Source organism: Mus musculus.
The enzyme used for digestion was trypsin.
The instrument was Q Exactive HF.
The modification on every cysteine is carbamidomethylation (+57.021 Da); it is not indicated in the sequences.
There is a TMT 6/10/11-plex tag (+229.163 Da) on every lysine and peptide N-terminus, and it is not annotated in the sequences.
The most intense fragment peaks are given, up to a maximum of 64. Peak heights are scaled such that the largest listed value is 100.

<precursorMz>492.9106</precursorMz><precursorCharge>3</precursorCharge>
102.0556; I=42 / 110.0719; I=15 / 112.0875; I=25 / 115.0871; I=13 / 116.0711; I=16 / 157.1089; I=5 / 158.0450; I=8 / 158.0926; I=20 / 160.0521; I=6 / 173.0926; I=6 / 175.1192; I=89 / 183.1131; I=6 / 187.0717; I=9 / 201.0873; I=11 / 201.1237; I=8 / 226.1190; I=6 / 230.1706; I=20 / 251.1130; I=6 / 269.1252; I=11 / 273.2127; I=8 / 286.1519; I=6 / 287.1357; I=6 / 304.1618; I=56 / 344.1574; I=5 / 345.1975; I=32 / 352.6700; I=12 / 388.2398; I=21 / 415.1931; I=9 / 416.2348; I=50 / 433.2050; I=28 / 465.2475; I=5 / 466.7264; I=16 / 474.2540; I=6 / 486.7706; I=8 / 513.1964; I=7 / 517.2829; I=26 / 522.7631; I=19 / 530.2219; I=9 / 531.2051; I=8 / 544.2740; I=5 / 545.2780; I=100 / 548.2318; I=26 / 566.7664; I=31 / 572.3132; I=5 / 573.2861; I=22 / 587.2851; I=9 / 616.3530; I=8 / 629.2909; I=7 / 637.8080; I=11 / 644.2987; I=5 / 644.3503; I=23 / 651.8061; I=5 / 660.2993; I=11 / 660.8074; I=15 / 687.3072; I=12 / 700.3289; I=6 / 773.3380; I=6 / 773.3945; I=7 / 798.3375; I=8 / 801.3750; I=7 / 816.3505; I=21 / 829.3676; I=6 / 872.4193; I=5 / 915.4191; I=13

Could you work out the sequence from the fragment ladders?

The precursor ion at m/z 492.9106 carries charge 3+, so its neutral mass is 1475.710 Da.

y ladder, read from the C-terminal end, beginning with water plus a proton (19.018):
y1 175.1192: +156.1014 = R
y2 304.1618: +129.0426 = E
y3 433.2050: +129.0432 = E
y4 548.2318: +115.0268 = D
Subtracting the last y ion from MH+: 928.49 = an unassigned stretch

b ions, from the N-terminus, starting at a proton (1.007):
b1 345.1975: +344.1902 = D with the terminal +229.16
b2 416.2348: +71.0373 = A
b3 545.2780: +129.0432 = E
b4 644.3503: +99.0723 = V
b5 773.3945: +129.0442 = E

Between the cleavages of b 773.3945 and y 548.2318, by the precursor mass: 156.10 = R

matched_peptide = DAEVERDEER; calculated_mass = 1475.706 Da.

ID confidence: very strong
Peaks accounted for:
175.1192 y1+
304.1618 y2+
433.2050 y3+
548.2318 y4+
352.6700 y5++
466.7264 y7++
566.7664 y9++
345.1975 b1+
416.2348 b2+
545.2780 b3+
644.3503 b4+
773.3945 b5+
465.2475 b6++
522.7631 b7++
587.2851 b8++
651.8061 b9++
157.1089 y1-H2O+
158.0926 y1-NH3+
286.1519 y2-H2O+
287.1357 y2-NH3+
415.1931 y3-H2O+
530.2219 y4-H2O+
531.2051 y4-NH3+
687.3072 y5-NH3+
344.1574 y5-NH3++
816.3505 y6-NH3+
915.4191 y7-NH3+
388.2398 a2+
517.2829 a3+
616.3530 a4+
173.0926 AE-CO internal
201.0873 AE internal
102.0556 imm. E
112.0875 imm. R-NH3
230.1706 cleaved tag